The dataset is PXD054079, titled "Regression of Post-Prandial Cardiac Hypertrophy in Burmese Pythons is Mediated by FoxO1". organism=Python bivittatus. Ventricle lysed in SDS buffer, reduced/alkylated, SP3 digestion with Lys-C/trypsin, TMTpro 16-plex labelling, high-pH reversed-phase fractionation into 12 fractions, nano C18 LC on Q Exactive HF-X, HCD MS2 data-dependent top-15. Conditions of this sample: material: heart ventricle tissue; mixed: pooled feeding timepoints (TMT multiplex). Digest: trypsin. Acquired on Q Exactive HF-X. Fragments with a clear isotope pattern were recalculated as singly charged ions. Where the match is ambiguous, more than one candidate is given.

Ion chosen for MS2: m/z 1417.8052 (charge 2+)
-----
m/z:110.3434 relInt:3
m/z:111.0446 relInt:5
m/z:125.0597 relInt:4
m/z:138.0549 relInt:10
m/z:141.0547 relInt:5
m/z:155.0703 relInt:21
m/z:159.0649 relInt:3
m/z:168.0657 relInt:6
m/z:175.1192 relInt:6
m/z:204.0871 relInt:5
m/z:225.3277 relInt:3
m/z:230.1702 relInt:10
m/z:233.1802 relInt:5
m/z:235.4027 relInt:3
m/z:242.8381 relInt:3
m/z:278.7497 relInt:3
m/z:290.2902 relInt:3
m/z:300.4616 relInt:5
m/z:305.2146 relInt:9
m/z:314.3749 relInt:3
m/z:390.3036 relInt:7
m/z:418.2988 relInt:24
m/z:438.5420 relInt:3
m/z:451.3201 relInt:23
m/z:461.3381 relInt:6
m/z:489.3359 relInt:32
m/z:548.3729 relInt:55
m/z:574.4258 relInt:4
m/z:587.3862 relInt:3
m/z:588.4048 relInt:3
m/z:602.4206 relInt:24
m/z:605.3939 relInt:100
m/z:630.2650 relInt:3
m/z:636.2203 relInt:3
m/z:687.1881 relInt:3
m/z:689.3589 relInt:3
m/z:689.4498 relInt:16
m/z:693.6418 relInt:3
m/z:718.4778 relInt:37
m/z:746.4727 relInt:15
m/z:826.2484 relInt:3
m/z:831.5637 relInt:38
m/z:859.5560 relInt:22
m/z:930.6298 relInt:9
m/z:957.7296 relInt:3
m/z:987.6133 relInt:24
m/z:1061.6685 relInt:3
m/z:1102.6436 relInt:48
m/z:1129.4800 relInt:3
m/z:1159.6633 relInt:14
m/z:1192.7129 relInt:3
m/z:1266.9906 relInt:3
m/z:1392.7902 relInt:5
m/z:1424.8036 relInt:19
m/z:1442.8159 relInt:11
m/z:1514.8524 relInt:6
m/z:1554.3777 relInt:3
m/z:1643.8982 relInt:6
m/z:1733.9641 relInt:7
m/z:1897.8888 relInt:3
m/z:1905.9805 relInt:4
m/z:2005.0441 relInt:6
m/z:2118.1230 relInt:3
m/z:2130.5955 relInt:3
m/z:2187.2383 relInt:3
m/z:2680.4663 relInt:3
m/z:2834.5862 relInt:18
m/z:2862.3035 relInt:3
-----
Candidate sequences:
#1 [TMTpro]-LALSGLQDGPSVAEMMVLLGPK[TMTpro]: 0.99
Mods: a TMTpro tag on the N-terminus and a TMTpro tag on K22 | Theoretical neutral mass: 2833.5943 Da | Precursor error: +0.6 ppm | Explained intensity: 75% | Cleavages seen: 18 of 21 | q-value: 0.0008 | Observed mass: 2833.596 Da | Order not shown by the fragments: P10-V12, A13-E14
Fragment ions: 451.3201 y1 | 548.3729 y2 | 605.3939 y3 | 718.4778 y4 | 831.5637 y5 | 930.6298 y6 | 1061.6685 y7 | 1192.7129 y8 | 1392.7902 y10 | 418.2988 b1 | 489.3359 b2 | 602.4206 b3 | 689.4498 b4 | 746.4727 b5 | 859.5560 b6 | 987.6133 b7 | 1102.6436 b8 | 1159.6633 b9 | 1442.8159 b12 | 587.3862 y3-H2O | 1424.8036 b12-H2O | 390.3036 a1 | 461.3381 a2 | 574.4258 a3 | 2834.5862 precursor | 305.2146 tag ion